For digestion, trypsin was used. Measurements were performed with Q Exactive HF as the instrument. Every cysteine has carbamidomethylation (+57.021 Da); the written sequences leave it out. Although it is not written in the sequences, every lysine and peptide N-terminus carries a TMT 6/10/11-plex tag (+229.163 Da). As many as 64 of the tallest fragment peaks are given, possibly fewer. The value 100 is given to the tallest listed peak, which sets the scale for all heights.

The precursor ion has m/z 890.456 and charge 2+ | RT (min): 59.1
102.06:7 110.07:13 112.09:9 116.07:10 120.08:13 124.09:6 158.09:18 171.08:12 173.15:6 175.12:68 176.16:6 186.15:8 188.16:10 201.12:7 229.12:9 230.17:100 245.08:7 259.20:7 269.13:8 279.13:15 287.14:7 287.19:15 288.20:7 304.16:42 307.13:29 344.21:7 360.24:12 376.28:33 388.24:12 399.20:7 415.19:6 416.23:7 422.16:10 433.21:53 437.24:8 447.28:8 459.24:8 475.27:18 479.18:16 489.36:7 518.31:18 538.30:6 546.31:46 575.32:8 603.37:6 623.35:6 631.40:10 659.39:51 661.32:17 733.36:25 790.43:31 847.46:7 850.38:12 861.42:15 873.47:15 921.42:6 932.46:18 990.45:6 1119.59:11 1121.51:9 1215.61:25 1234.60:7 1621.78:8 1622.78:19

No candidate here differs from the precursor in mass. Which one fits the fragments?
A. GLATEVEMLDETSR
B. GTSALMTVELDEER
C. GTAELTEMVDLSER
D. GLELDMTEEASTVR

Option B: GTSALMTVELDEER. Matched ions (b and y): 2 for A, 13 for B, 5 for C and 2 for D.

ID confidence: confident
Fragment annotation: 175.12 is y1 +R, 304.16 is y2 +E, 433.21 is y3 +E, 661.32 is y5 +LD, 1121.51 is y9, 1234.60 is y10 +L, 287.19 is b1 +G, 388.24 is b2 +T, 475.27 is b3 +S, 546.31 is b4 +A, 659.39 is b5 +L, 790.43 is b6 +M, 1119.59 is b9 +TVE, 158.09 is y1-NH3, 287.14 is y2-NH3, 415.19 is y3-H2O, 873.47 is b7-H2O, 259.20 is a1, 360.24 is a2, 447.28 is a3, 518.31 is a4, 631.40 is a5, 201.12 is int TV, 229.12 is int VE, 245.08 is int DE, 102.06 is immonium E, 112.09 is immonium R-NH3, 230.17 is intact tag